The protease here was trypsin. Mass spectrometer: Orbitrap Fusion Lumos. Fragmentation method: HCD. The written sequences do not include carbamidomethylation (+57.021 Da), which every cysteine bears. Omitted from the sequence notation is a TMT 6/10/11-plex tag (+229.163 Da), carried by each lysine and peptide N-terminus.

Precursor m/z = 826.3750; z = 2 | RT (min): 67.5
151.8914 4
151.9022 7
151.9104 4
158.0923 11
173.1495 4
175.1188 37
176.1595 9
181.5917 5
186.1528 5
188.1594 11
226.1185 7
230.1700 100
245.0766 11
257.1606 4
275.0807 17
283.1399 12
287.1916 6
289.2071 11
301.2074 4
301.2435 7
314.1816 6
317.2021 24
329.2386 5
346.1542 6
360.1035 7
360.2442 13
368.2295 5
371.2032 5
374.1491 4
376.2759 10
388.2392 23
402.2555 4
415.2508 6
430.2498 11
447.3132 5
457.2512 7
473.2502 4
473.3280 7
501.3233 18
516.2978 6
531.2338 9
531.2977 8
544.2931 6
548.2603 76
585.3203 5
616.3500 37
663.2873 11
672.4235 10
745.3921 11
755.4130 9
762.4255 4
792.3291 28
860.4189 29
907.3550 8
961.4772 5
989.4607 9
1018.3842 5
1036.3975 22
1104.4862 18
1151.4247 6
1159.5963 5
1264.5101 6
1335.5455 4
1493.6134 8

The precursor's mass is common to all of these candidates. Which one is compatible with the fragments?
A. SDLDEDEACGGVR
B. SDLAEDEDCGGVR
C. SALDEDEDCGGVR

C.

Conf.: 0.99
Interpreted peaks:
y1: 175.1188
y5: 548.2603
y6: 663.2873
y7: 792.3291
y8: 907.3550
y9: 1036.3975
y10: 1151.4247
y12: 1335.5455
b1: 317.2021
b2: 388.2392
b3: 501.3233
b4: 616.3500
b5: 745.3921
b6: 860.4189
b7: 989.4607
b8: 1104.4862
b9: 1264.5101
y1-NH3: 158.0923
y2-NH3: 257.1606
y3-NH3: 314.1816
y4-NH3: 371.2032
y5-NH3: 531.2338
y9-H2O: 1018.3842
a1: 289.2071
a2: 360.2442
a3: 473.3280
int(DE): 245.0766
int(CGG): 275.0807
int(DED): 360.1035
int(CGGV): 374.1491
intact tag: 230.1700
Probably mixed in: VSDNTTNKPTECPQAK (3+, m/z 826.45): y1 376.2759, y2 447.3132, b3 531.2977, y4 672.4235, b7 961.4772, y8 1159.5963